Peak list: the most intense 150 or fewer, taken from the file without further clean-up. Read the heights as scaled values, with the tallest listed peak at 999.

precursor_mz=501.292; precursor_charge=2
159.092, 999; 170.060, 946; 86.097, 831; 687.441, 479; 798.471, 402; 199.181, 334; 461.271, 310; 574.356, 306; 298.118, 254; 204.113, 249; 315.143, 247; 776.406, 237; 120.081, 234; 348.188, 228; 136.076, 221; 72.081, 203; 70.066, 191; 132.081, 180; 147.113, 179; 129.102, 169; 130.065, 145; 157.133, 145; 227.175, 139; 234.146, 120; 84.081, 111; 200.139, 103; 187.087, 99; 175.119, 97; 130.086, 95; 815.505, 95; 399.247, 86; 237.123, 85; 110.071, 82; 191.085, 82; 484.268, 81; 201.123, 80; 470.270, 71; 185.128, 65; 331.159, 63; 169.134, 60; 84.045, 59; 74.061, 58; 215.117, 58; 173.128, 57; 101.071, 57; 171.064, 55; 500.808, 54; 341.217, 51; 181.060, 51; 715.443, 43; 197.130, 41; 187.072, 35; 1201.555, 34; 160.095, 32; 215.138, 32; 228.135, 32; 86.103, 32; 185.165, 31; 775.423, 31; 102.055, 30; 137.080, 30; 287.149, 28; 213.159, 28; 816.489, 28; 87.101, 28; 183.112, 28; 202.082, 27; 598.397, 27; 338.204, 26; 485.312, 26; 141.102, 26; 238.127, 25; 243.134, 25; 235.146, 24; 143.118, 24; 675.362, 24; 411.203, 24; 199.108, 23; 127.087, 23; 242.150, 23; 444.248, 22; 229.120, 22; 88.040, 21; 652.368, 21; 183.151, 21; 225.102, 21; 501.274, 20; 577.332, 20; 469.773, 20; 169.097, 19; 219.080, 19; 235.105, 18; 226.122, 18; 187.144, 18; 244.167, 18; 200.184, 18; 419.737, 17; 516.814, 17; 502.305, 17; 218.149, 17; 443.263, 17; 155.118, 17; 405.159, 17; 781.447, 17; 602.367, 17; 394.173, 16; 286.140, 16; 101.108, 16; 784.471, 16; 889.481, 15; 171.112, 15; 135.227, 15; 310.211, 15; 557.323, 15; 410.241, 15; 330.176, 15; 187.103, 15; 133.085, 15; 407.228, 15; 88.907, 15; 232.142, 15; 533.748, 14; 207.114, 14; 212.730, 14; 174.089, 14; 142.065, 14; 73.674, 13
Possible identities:
  WQIILNSK (99%)
Mods: none; Share of listed intensity explained: 54%; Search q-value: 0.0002; Species: Sordaria macrospora; Residues whose order the peaks leave open: none
Fragment ions: 147.113 is y1; 234.146 is y2; 348.188 is y3; 461.271 is y4; 574.356 is y5; 687.441 is y6; 815.505 is y7; 315.143 is b2; 129.102 is y1-H2O; 130.086 is y1-NH3; 330.176 is y3-H2O; 331.159 is y3-NH3; 443.263 is y4-H2O; 444.248 is y4-NH3; 557.323 is y5-NH3; 798.471 is y7-NH3; 399.247 is y7-H2O^2; 298.118 is b2-NH3; 411.203 is b3-NH3; 287.149 is a2; 174.089 is NS-CO internal; 199.181 is II-CO internal; 200.139 is LN-CO internal; 202.082 is NS internal; 227.175 is II internal; 228.135 is LN internal; 242.150 is QI internal; 341.217 is ILN internal; 84.045 is Q-NH3 immonium; 84.081 is K-NH3 immonium; 86.097 is L/I immonium; 101.071 is Q immonium; 101.108 is K immonium; 159.092 is W immonium; 87.101 is L/I immonium+i; 160.095 is W immonium+i; 200.184 is II-CO internal+i; 235.146 is y2+i

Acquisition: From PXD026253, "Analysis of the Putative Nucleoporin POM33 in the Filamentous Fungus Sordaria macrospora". Sampled organism(s): Sordaria macrospora. Conditions of this sample: material: mycelium; medium: biomalt maize medium (BMM), liquid; time: 3 days growth; extract: anti-TagRFP-T pulldown, in-gel tryptic digest. Proteins were digested with trypsin. Acquisition was done on Q Exactive HF. Where isotope peaks gave a fragment's charge, it was converted to its singly charged m/z.